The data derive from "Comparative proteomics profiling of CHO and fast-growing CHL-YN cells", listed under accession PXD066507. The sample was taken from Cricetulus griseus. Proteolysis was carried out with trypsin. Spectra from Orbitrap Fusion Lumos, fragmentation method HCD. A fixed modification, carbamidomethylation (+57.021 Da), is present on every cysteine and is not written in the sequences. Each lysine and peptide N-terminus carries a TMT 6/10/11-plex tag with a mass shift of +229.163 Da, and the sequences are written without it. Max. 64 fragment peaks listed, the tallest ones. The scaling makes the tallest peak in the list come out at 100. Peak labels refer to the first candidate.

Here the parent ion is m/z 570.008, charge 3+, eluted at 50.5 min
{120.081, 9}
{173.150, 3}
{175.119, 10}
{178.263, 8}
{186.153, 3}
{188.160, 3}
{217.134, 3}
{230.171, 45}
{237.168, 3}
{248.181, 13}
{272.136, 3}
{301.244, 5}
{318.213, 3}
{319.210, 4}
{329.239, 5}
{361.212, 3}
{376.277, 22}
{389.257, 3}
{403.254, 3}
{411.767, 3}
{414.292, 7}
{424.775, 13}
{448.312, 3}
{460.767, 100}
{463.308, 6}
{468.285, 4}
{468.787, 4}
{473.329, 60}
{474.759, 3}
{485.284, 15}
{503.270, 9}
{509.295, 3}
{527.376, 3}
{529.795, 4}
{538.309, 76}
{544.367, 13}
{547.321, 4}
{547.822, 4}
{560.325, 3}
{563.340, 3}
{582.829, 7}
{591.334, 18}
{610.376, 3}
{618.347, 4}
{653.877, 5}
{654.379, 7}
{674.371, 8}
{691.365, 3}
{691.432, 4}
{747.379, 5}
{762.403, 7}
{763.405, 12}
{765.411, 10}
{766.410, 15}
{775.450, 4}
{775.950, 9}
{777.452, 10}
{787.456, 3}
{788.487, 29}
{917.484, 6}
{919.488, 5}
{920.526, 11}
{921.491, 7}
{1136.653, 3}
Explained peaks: y1 +K 376.277, y2 +P 473.329, y2++ 237.168, y3 +A 544.367, y4 +F 691.432, y5 +P 788.487, b1 +M 361.212, b3++ +KS 403.254, b4 +D 920.526, b4++ 460.767, b5++ +P 509.295, b6++ +F 582.829, b7++ +A 618.347, int KSD 560.325, Imm-F 120.081, tag ion 230.171
Rank 1: MKSDPFAPK
P(correct): 0.99
Could also be: none
Intensity explained: 47% | Backbone bonds with an ion: 7 of 8 | Source protein: Thyroid hormone receptor-associated protein 3 (Thrap3, A0A8C2LF43) | Precursor neutral mass: 1707.002 Da